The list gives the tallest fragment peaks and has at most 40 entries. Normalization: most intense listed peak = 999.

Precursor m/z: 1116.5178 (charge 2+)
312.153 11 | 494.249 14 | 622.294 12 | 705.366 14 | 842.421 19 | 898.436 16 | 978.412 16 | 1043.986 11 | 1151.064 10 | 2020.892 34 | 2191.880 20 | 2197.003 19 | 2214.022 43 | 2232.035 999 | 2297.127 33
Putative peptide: LVNSQYHFTDEYLEC[Carbamidomethyl]VSK (0.60)
Neutral mass: 2231.021 Da
Matched peaks: 622.294 is y5 | 705.366 is b6 | 842.421 is b7 | 898.436 is y7 | 2232.035 is prec

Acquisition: Taxon: Homo sapiens. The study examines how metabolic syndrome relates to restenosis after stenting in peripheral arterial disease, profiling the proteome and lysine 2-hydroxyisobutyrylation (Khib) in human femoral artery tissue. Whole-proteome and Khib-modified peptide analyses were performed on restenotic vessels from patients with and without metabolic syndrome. Proteins were proteolysed with trypsin. The mass spectrometer used for acquisition was timsTOF Pro. Peaks come from MaxQuant's processed lists, in which most multiply charged fragments are given as 1+.